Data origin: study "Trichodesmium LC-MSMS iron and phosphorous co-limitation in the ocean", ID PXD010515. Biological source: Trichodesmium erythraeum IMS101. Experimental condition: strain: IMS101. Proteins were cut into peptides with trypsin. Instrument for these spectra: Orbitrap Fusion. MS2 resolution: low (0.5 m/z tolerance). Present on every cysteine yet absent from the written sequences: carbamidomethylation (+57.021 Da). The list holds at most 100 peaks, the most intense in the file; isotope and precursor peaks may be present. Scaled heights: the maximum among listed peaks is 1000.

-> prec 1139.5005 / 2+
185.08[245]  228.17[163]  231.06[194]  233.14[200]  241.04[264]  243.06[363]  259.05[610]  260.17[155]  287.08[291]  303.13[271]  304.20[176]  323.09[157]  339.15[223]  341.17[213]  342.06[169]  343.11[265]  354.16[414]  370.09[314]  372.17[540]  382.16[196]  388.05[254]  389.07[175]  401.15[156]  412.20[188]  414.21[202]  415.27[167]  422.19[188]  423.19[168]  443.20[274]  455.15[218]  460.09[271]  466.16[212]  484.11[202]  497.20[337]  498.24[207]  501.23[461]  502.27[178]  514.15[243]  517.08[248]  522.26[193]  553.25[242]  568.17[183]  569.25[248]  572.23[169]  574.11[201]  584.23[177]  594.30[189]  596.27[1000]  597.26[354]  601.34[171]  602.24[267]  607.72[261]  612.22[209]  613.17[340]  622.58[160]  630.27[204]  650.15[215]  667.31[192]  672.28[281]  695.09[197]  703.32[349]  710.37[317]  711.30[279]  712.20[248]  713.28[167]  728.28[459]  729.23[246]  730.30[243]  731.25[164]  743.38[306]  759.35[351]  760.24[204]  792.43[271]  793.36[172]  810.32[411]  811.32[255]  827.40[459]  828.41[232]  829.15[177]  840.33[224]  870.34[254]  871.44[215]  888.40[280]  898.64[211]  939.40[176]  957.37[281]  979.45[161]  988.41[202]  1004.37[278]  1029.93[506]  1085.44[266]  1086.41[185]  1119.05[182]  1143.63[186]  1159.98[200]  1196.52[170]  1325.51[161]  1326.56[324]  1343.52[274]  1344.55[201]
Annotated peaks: 233.14 = y2, 228.17 = b2, 343.11 = b3, 514.15 = b5, 613.17 = b6, 728.28 = b7, 827.40 = b8, 1085.44 = b10, 1343.52 = b12, 382.16 = b4-18, 497.20 = b5-17, 596.27 = b6-17, 710.37 = b7-18, 810.32 = b8-17, 939.40 = b9-17, 1196.52 = b11-18, 1325.51 = b12-18, 372.17 = a4, 597.26 = b6-17 M+1, 729.23 = b7 M+1, 811.32 = b8-17 M+1, 828.41 = b8 M+1, 1086.41 = b10 M+1, 1344.55 = b12 M+1
Top hit: QVDGNVDVEEEELEEEMAIT (99%)
Modified residues: none; Chemical formula: C93H148N22O42S; Calculated monoisotopic mass: 2276.9842 Da; Bond coverage: 9 of 19; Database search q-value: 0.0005; Source protein: Transcriptional regulator AbrB (Tery_1859, Q114F9); Species: Trichodesmium erythraeum; Precursor neutral mass: 2276.986 Da; Order taken from the database: Q1-V2, G4-N5, L13-A18, I19-T20